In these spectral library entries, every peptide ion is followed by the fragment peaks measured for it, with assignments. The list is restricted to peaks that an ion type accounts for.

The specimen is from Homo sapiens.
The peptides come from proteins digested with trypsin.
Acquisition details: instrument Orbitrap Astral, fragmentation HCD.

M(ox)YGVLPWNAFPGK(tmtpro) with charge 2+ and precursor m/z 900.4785
{605.392, 999} y3;
{311.106, 490} b2;
{368.127, 342} b3;
{439.200, 284} a4;
{451.320, 234} y1;
{469.219, 158} int PWNA;
{284.139, 154} int PW;
{120.081, 141} imm. F;
{283.112, 137} a2;
{752.462, 135} y4;
{398.181, 130} int PWN;
{467.196, 129} b4;
{508.338, 101} y2;
{256.145, 87} int PW-28;
{136.076, 76} imm. Y;
{159.090, 69} imm. W;
{616.287, 66} int PWNAF;
{403.200, 61} b4-64;
{823.497, 58} y5;
{305.213, 57} whole tag;
{937.544, 54} y6;
{433.246, 50} int YGVL;
{320.159, 50} int YGV;
{304.131, 50} b3-64
Est. probability: 0.99

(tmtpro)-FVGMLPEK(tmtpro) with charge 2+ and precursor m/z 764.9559
{677.416, 999} y3;
{739.412, 503} b4;
{451.318, 476} y1;
{852.495, 316} b5;
{452.283, 303} b1;
{305.216, 293} whole tag;
{608.370, 256} b3;
{551.354, 235} b2;
{424.288, 219} a1;
{978.562, 205} y6;
{711.417, 200} a4;
{523.356, 191} a2;
{790.497, 154} y4;
{120.081, 105} imm. F
Est. probability: 0.99